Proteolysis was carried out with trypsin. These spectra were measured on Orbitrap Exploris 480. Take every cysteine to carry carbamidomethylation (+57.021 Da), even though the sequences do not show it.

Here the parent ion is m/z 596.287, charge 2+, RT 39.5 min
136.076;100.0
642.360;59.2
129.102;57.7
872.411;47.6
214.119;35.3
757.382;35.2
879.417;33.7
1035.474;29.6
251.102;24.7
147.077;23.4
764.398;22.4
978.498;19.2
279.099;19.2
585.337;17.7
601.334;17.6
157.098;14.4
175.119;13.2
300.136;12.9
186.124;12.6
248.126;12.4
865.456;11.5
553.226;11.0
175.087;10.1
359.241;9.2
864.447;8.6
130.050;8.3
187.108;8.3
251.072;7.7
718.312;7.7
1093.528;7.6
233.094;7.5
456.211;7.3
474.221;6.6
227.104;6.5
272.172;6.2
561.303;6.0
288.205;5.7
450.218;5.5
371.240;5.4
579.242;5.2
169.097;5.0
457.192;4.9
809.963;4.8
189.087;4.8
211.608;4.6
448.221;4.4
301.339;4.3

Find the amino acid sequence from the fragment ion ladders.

Charge 2+ and m/z 596.287 put the neutral mass of the precursor at 1190.559 Da.

y ladder from the C-terminus, baseline water + proton = 19.018:
y1 175.119: +156.101 = R
y2 288.205: +113.086 = L/I
y3 359.241: +71.036 = A
y5 585.337: +226.096 = a gap that may be E + P (this step gives no order)
y6 642.360: +57.023 = G
y7 757.382: +115.022 = D
y8 872.411: +115.029 = D
y9 1035.474: +163.063 = Y
Remaining mass between the last y ion and MH+: 156.09 = a gap that may be R, or G + V (this step gives no order)

Partial sequence: [gap 156.09]YDDG[gap 226.096]ALR. Mass does not tell L from I, so L stands for either.

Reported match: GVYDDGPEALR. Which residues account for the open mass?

156.09 = GV (calculated 156.090)
226.096 = PE (calculated 226.095)
The whole peptide comes to 1190.557 Da, against 1190.559 measured.

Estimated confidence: 99%
Assigned peaks:
175.119  y1 +R
288.205  y2 +L
359.241  y3 +A
585.337  y5 +PE
642.360  y6 +G
757.382  y7 +D
872.411  y8 +D
1035.474  y9 +Y
157.098  b2 +GV
129.102  a2
227.104  PE internal
251.102  YD-CO internal
279.099  YD internal
136.076  immonium Y
Apparently also in the isolation window: VNVDYTEVPR, 2+, precursor 596.30. Ions: b2 214.119, y2 272.172, y3 371.240, y5 601.334, y6 764.398, y7 879.417